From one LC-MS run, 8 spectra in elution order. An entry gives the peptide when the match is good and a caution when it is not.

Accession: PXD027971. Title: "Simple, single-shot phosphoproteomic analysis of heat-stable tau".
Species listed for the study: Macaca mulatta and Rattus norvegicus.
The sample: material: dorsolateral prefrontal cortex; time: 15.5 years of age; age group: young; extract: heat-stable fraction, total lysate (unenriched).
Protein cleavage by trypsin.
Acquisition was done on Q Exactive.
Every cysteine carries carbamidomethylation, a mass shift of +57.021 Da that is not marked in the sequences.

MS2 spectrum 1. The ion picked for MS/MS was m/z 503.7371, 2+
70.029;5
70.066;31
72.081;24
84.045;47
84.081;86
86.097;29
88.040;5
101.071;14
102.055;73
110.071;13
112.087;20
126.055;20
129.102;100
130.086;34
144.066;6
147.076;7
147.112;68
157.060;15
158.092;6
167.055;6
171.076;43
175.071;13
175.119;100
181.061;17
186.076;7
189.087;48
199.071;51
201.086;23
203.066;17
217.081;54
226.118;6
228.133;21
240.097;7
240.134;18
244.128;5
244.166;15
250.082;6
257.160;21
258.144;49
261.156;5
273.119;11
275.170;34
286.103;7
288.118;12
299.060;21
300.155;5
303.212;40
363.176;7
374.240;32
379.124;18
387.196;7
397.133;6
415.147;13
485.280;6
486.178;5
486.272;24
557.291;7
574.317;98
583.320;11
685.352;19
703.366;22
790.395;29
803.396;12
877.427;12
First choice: ESSEAEVQK, probability 0.99
Monoisotopic mass: 1005.4615 Da
Matched intensity: 66%
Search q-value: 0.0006
Observed mass: 1005.460 Da
Matched peaks:
70.029;5 <unassigned>
70.066;31 <unassigned>
72.081;24 <immonium V>
84.045;47 <immonium E-H2O>
84.081;86 <immonium K-NH3>
86.097;29 <unassigned>
88.040;5 <unassigned>
101.071;14 <immonium Q>
102.055;73 <a1>
110.071;13 <unassigned>
112.087;20 <unassigned>
126.055;20 <unassigned>
129.102;100 <y1-H2O>
130.086;34 <y1-NH3>
144.066;6 <unassigned>
147.076;7 <int(SS-CO)>
147.112;68 <y1>
157.060;15 <int(SS-H2O)>
158.092;6 <unassigned>
167.055;6 <unassigned>
171.076;43 <unassigned>
175.071;13 <int(SS)>
175.119;100 <unassigned>
181.061;17 <unassigned>
186.076;7 <unassigned>
189.087;48 <a2>
199.071;51 <b2-H2O>
201.086;23 <int(EA)>
203.066;17 <unassigned>
217.081;54 <b2>
226.118;6 <unassigned>
228.133;21 <int(VQ)>
240.097;7 <unassigned>
240.134;18 <unassigned>
244.128;5 <unassigned>
244.166;15 <unassigned>
250.082;6 <unassigned>
257.160;21 <y2-H2O>
258.144;49 <y2-NH3>
261.156;5 <unassigned>
273.119;11 <unassigned>
275.170;34 <y2>
286.103;7 <b3-H2O>
288.118;12 <int(SEA)>
299.060;21 <unassigned>
300.155;5 <int(AEV)>
303.212;40 <unassigned>
363.176;7 <unassigned>
374.240;32 <y3>
379.124;18 <unassigned>
387.196;7 <unassigned>
397.133;6 <unassigned>
415.147;13 <b4-H2O>
485.280;6 <y4-H2O>
486.178;5 <b5-H2O>
486.272;24 <unassigned>
557.291;7 <y5-NH3>
574.317;98 <y5>
583.320;11 <unassigned>
685.352;19 <y6-H2O>
703.366;22 <y6>
790.395;29 <y7>
803.396;12 <unassigned>
877.427;12 <y8>

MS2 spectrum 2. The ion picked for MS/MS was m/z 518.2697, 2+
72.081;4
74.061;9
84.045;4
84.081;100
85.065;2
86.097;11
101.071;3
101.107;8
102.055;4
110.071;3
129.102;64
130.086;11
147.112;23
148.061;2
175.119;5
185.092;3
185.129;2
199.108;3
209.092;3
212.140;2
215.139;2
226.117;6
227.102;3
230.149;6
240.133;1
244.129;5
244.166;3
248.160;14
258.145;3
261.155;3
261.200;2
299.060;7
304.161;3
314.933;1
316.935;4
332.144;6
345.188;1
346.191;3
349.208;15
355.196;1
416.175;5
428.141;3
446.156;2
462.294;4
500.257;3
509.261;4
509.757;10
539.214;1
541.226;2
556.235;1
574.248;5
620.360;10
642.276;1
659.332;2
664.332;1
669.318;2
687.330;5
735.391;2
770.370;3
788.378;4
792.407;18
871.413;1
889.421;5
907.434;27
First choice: no confident match
Observed mass: 1034.525 Da

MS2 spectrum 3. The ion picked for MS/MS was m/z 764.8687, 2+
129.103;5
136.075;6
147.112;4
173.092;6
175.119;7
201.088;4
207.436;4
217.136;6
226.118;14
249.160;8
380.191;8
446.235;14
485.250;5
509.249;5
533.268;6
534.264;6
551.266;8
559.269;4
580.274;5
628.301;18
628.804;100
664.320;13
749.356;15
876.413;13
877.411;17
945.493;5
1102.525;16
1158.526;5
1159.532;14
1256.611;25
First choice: unknown
Observed mass: 1527.723 Da

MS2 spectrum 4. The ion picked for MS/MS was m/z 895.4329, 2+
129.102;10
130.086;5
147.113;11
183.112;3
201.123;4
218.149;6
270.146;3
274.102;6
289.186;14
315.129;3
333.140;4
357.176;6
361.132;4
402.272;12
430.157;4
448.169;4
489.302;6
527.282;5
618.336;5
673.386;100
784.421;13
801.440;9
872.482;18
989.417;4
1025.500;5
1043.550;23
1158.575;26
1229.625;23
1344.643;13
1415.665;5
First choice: LSSSADANGNAQPSSLAAK picked at isotope +1, probability 0.90
Monoisotopic mass: 1787.8650 Da
Matched intensity: 74%
Observed mass: 1788.851 Da (M+1 peak)
Matched peaks:
129.102;10 <y1-H2O>
130.086;5 <y1-NH3>
147.113;11 <y1>
183.112;3 <b2-H2O>
201.123;4 <b2>
218.149;6 <y2>
270.146;3 <b3-H2O>
274.102;6 <int(SAD)>
289.186;14 <y3>
315.129;3 <unassigned>
333.140;4 <int(SSSA)>
357.176;6 <b4-H2O>
361.132;4 <int(SSAD)>
402.272;12 <y4>
430.157;4 <unassigned>
448.169;4 <unassigned>
489.302;6 <y5>
527.282;5 <int(PSSLAA)>
618.336;5 <unassigned>
673.386;100 <y7>
784.421;13 <y8-NH3>
801.440;9 <y8>
872.482;18 <y9>
989.417;4 <unassigned>
1025.500;5 <unassigned>
1043.550;23 <y11>
1158.575;26 <unassigned>
1229.625;23 <unassigned>
1344.643;13 <unassigned>
1415.665;5 <unassigned>

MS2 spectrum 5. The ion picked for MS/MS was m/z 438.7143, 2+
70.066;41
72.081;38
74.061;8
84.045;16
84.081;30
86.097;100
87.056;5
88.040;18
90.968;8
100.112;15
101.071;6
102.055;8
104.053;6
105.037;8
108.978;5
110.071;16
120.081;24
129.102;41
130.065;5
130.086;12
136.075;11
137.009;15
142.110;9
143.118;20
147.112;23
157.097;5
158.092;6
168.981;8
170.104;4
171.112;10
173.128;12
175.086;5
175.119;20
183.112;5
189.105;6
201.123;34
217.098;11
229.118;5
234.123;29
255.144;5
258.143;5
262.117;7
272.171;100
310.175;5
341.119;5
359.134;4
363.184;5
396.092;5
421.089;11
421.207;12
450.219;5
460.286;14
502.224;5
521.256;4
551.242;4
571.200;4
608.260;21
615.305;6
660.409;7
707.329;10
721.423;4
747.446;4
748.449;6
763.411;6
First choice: NFLDDPR, probability 0.95
Monoisotopic mass: 875.4137 Da
Matched intensity: 40%
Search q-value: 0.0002
Observed mass: 875.414 Da
Matched peaks:
70.066;41 <immonium P>
72.081;38 <unassigned>
74.061;8 <unassigned>
84.045;16 <unassigned>
84.081;30 <unassigned>
86.097;100 <immonium L/I>
87.056;5 <a1>
88.040;18 <immonium D>
90.968;8 <unassigned>
100.112;15 <unassigned>
101.071;6 <unassigned>
102.055;8 <unassigned>
104.053;6 <unassigned>
105.037;8 <unassigned>
108.978;5 <unassigned>
110.071;16 <unassigned>
120.081;24 <immonium F>
129.102;41 <unassigned>
130.065;5 <unassigned>
130.086;12 <unassigned>
136.075;11 <unassigned>
137.009;15 <unassigned>
142.110;9 <unassigned>
143.118;20 <unassigned>
147.112;23 <unassigned>
157.097;5 <unassigned>
158.092;6 <y1-NH3>
168.981;8 <unassigned>
170.104;4 <unassigned>
171.112;10 <unassigned>
173.128;12 <unassigned>
175.086;5 <unassigned>
175.119;20 <y1>
183.112;5 <unassigned>
189.105;6 <unassigned>
201.123;34 <unassigned>
217.098;11 <unassigned>
229.118;5 <unassigned>
234.123;29 <a2>
255.144;5 <y2-NH3>
258.143;5 <unassigned>
262.117;7 <b2>
272.171;100 <y2>
310.175;5 <unassigned>
341.119;5 <unassigned>
359.134;4 <unassigned>
363.184;5 <unassigned>
396.092;5 <unassigned>
421.089;11 <unassigned>
421.207;12 <unassigned>
450.219;5 <unassigned>
460.286;14 <unassigned>
502.224;5 <y4>
521.256;4 <unassigned>
551.242;4 <unassigned>
571.200;4 <unassigned>
608.260;21 <unassigned>
615.305;6 <y5>
660.409;7 <unassigned>
707.329;10 <unassigned>
721.423;4 <unassigned>
747.446;4 <unassigned>
748.449;6 <unassigned>
763.411;6 <unassigned>

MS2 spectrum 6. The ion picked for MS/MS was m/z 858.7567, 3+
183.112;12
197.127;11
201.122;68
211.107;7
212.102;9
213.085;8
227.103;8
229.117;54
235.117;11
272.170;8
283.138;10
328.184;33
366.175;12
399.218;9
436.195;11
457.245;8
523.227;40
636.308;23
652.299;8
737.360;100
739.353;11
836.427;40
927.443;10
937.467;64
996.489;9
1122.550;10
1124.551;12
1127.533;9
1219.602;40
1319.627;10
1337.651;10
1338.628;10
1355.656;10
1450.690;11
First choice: EVVFTQPHSVSGSPGQTVTISCTR, probability 0.90
Monoisotopic mass: 2573.2544 Da
Matched intensity: 81%
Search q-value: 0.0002
Observed mass: 2573.248 Da
Matched peaks:
183.112;12 <unassigned>
197.127;11 <unassigned>
201.122;68 <a2>
211.107;7 <b2-H2O>
212.102;9 <unassigned>
213.085;8 <unassigned>
227.103;8 <unassigned>
229.117;54 <b2>
235.117;11 <int(PH)>
272.170;8 <unassigned>
283.138;10 <int(PGQ)>
328.184;33 <b3>
366.175;12 <unassigned>
399.218;9 <unassigned>
436.195;11 <y3>
457.245;8 <b4-H2O>
523.227;40 <y4>
636.308;23 <y5>
652.299;8 <unassigned>
737.360;100 <y6>
739.353;11 <unassigned>
836.427;40 <y7>
927.443;10 <y18-NH3^2+>
937.467;64 <y8>
996.489;9 <unassigned>
1122.550;10 <y10>
1124.551;12 <unassigned>
1127.533;9 <unassigned>
1219.602;40 <y11>
1319.627;10 <unassigned>
1337.651;10 <b13-H2O>
1338.628;10 <b13-NH3>
1355.656;10 <b13>
1450.690;11 <y14>

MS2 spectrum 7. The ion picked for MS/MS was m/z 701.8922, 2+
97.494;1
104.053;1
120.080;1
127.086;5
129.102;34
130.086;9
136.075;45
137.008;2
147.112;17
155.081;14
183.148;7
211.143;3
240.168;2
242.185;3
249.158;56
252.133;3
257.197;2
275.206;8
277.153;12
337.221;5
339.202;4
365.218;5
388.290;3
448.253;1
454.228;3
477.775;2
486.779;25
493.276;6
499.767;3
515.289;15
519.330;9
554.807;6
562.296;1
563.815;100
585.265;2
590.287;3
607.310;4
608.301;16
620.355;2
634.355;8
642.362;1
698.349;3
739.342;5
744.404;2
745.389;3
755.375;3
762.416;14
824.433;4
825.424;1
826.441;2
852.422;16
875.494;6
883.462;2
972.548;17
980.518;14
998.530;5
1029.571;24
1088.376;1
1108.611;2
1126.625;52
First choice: YLPGPLQDMLKK, probability 0.99
Monoisotopic mass: 1401.7690 Da
Matched intensity: 88%
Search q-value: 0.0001
From protein: Complexin-1 (CPLX1, H9FP10)
Protein positions: 123-134
Protein's organism: Macaca mulatta
Observed mass: 1401.770 Da
Matched peaks:
97.494;1 <unassigned>
104.053;1 <immonium M>
120.080;1 <unassigned>
127.086;5 <int(PG-CO)>
129.102;34 <y1-H2O>
130.086;9 <y1-NH3>
136.075;45 <immonium Y>
137.008;2 <unassigned>
147.112;17 <y1>
155.081;14 <int(PG)>
183.148;7 <int(LP-CO)>
211.143;3 <int(LP)>
240.168;2 <unassigned>
242.185;3 <int(LK)>
249.158;56 <a2>
252.133;3 <int(PGP)>
257.197;2 <y2-H2O>
275.206;8 <y2>
277.153;12 <b2>
337.221;5 <unassigned>
339.202;4 <int(PLQ)>
365.218;5 <int(LPGP)>
388.290;3 <y3>
448.253;1 <unassigned>
454.228;3 <int(PLQD)>
477.775;2 <y8-H2O^2+>
486.779;25 <y8^2+>
493.276;6 <int(PGPLQ)>
499.767;3 <unassigned>
515.289;15 <y9^2+>
519.330;9 <y4>
554.807;6 <y10-H2O^2+>
562.296;1 <unassigned>
563.815;100 <y10^2+>
585.265;2 <int(PLQDM)>
590.287;3 <unassigned>
607.310;4 <unassigned>
608.301;16 <int(PGPLQD)>
620.355;2 <y11^2+>
634.355;8 <y5>
642.362;1 <unassigned>
698.349;3 <int(PLQDML)>
739.342;5 <unassigned>
744.404;2 <y6-H2O>
745.389;3 <y6-NH3>
755.375;3 <unassigned>
762.416;14 <y6>
824.433;4 <unassigned>
825.424;1 <unassigned>
826.441;2 <unassigned>
852.422;16 <unassigned>
875.494;6 <y7>
883.462;2 <unassigned>
972.548;17 <y8>
980.518;14 <unassigned>
998.530;5 <unassigned>
1029.571;24 <y9>
1088.376;1 <unassigned>
1108.611;2 <y10-H2O>
1126.625;52 <y10>

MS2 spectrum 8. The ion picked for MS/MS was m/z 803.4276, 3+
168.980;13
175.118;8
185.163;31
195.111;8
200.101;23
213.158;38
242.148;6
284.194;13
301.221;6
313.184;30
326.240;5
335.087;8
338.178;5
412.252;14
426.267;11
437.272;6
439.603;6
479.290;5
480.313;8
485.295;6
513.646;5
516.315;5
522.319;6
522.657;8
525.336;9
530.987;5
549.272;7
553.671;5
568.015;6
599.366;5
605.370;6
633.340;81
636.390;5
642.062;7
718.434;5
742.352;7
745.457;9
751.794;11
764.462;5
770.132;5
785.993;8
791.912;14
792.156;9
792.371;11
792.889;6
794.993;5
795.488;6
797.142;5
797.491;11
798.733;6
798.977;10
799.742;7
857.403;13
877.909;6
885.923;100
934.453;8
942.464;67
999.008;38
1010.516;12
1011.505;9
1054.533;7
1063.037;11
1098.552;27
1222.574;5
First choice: no confident match
Observed mass: 2407.261 Da